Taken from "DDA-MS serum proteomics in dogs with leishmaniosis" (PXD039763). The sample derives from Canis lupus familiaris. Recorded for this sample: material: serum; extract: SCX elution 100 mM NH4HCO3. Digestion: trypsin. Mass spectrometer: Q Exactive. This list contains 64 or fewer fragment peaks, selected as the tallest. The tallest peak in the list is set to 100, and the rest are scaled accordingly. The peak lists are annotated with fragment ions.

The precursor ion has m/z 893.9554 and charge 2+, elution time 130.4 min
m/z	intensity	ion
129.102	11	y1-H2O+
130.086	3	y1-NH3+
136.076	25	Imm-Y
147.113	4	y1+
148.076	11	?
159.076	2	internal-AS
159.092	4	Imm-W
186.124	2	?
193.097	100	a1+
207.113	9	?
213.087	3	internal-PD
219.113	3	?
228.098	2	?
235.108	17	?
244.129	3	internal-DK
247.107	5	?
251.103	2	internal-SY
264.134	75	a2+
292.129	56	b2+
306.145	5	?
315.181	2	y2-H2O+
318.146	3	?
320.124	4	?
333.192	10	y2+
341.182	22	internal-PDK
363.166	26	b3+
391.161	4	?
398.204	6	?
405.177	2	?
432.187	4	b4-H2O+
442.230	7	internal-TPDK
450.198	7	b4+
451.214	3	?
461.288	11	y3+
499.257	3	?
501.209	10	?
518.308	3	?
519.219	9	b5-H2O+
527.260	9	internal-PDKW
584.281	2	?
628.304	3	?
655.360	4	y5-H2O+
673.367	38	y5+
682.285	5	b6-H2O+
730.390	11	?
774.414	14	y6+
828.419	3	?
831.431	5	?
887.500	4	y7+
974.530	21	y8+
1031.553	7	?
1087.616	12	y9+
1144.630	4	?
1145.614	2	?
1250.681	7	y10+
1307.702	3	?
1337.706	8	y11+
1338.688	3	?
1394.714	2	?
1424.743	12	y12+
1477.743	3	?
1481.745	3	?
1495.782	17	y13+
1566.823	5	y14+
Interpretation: [Carbamidomethyl]-YAASSYLSLTPDKWK - highly likely, 85% or something else - less likely, 15%
PTMs: carbamidomethylation on the N-terminus
Calculated mass: 1785.8938 Da
Precursor mass error: +1.4 ppm
Matched intensity: 79%
Bonds covered: 13 of 14
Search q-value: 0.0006
Order not fixed by the main ion series: P11-D12